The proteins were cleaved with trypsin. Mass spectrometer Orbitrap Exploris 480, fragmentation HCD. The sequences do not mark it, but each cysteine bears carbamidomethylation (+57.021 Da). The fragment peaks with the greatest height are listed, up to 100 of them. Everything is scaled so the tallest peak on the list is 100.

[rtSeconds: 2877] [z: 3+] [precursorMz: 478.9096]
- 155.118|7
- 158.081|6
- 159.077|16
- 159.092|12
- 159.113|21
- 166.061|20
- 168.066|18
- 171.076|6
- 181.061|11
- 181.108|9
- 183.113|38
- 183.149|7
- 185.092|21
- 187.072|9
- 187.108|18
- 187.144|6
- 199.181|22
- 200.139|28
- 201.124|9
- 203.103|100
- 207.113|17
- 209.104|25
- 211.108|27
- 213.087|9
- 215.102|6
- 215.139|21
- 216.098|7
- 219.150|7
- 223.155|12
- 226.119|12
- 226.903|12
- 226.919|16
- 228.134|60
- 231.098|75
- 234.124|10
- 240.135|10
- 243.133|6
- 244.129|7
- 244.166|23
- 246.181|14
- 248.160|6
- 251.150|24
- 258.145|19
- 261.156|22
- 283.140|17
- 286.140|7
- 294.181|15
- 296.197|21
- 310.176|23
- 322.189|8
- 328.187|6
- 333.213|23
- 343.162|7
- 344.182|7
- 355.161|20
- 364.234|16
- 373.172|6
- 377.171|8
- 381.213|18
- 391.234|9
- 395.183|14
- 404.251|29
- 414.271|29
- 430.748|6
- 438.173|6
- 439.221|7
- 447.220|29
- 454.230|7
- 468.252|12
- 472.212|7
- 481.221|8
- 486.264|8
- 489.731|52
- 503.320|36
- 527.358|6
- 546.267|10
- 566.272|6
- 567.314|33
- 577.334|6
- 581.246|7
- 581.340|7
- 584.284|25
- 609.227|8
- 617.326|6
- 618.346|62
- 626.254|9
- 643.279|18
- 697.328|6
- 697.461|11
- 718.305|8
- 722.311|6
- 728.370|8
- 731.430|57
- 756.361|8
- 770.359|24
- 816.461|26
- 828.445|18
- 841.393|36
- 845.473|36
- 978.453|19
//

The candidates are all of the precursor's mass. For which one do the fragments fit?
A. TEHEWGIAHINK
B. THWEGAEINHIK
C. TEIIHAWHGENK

Answer: C

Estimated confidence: confident
Interpreted peaks: y2+ 261.16, y4+ 447.22, y5+ 584.28, y6+ 770.36, y7+ 841.39, y8+ 978.45, y8++ 489.73, b2+ 231.10, b3+ 344.18, y2-NH3+ 244.13, y3-NH3+ 373.17, y5-H2O+ 566.27, y6-NH3++ 377.17, y8-NH3++ 481.22, b2-H2O+ 213.09, a2+ 203.10, int IHA 322.19, int IIH 364.23, int HAW 395.18, int HGEN 438.17, immonium W 159.09